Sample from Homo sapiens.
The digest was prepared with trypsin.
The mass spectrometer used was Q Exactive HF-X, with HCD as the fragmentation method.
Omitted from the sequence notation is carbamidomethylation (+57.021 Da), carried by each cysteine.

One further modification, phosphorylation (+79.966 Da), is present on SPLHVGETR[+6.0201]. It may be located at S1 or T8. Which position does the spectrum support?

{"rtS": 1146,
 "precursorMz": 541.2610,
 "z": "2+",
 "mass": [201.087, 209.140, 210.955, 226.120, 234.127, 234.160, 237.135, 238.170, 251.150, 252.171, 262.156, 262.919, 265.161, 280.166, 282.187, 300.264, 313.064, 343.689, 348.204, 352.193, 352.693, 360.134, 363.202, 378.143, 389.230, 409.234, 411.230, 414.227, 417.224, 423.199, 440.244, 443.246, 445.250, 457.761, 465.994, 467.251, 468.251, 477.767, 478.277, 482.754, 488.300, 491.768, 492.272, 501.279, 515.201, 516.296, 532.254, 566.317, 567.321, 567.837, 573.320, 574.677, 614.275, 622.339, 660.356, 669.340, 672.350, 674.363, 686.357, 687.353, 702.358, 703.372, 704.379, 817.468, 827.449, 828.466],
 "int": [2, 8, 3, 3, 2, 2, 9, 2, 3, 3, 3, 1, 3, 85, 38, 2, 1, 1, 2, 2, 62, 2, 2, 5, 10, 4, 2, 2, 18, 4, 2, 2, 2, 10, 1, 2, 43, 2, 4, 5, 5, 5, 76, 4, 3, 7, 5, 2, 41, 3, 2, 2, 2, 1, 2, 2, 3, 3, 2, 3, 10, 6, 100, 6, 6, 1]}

y6++ at 352.693, y4 at 468.251 and y6 at 704.379 will fit S1 but will not fit T8. It sits on S1: S[+79.9663]PLHVGETR[+6.0201].

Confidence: 0.99
Peaks accounted for:
209.140 int(HV-CO)
237.135 int(HV)
251.150 int(LH)
265.161 y2-NH3
280.166 b3-H3PO4
282.187 y2
343.689 y6-H2O++
348.204 int(PLH)
352.693 y6++
360.134 b3-H2O
378.143 b3
409.234 y7++
411.230 y3
417.224 b4-H3PO4
423.199 int(HVGE)
457.761 y8++
468.251 y4
492.272 precursor-H3PO4++
515.201 b4
516.296 b5-H3PO4
532.254 precursor-H2O++
567.321 y5
573.320 b6-H3PO4
614.275 b5
687.353 y6-NH3
702.358 b7-H3PO4
704.379 y6
817.468 y7